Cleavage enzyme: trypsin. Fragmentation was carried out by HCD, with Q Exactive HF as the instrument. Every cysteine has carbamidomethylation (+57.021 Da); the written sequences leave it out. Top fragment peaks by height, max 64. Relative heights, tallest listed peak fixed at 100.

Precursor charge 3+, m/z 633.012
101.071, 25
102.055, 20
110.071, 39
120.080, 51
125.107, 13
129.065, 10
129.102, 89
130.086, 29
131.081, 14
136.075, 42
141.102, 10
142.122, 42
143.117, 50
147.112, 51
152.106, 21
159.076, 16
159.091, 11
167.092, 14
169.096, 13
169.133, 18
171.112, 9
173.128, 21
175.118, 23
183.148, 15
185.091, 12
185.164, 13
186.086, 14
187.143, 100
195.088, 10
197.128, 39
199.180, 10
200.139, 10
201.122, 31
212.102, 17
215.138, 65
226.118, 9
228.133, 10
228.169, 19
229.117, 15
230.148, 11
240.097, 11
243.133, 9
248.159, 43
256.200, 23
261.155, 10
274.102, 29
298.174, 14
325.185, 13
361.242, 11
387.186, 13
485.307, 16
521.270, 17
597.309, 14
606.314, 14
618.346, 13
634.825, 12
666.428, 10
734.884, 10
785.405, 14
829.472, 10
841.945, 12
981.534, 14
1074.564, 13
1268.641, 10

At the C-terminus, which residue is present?
Lysine, i.e. K.

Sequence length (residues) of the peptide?
Its length is 17 residues.

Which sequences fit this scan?
LTLTTVGHDEVIEQITK (99%)

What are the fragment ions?
101.071 → imm Q
102.055 → imm E
110.071 → imm H
129.102 → y1-H2O
130.086 → y1-NH3
147.112 → y1
187.143 → a2
197.128 → b2-H2O
215.138 → b2
230.148 → y2-H2O
248.159 → y2
361.242 → y3
597.309 → y10-H2O²⁺
606.314 → y10²⁺
618.346 → y5
634.825 → y11²⁺
734.884 → y13²⁺
785.405 → y14²⁺
841.945 → y15²⁺
1074.564 → y9
1268.641 → y11